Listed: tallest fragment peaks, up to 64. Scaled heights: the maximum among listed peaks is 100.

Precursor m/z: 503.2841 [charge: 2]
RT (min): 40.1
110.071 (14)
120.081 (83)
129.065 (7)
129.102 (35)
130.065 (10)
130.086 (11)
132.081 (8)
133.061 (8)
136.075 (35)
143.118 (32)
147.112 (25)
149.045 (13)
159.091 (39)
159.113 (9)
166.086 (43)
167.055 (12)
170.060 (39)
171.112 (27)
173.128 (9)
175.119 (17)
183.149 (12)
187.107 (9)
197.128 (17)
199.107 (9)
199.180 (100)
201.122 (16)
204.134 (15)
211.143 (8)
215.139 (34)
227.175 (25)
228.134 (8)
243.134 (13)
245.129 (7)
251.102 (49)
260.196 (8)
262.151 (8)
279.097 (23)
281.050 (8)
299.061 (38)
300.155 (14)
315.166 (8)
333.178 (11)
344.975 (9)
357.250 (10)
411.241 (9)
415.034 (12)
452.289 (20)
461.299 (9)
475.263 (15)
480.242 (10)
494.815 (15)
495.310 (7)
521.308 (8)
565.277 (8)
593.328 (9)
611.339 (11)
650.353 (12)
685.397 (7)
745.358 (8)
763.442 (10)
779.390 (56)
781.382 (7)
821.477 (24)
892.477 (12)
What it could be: {"LLGELFEGK": "99%"}
Chemical formula: C47H76N10O14; Precursor error: -0.6 ppm; Matched intensity: 35%; Bond coverage: 7 of 8; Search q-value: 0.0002; Order not shown by the fragments: G3-E4
Identified fragments:
imm F: 120.081
y1-18: 129.102
y1-17: 130.086
y1: 147.112
y2-17: 187.107
a2: 199.180
y2: 204.134
b2: 227.175
LGE internal: 300.155
y3-18: 315.166
y3: 333.178
y4: 480.242
y5: 593.328
y7: 779.390
y8: 892.477

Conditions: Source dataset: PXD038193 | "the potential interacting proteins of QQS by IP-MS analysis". The sample comes from Arabidopsis thaliana. Sample details: material: anthers; time: flower stage 12-15; genotype: wild type; extract: anti-FLAG immunoprecipitation. The digesting enzyme was trypsin. The spectra come from LTQ, and fragmentation was by HCD.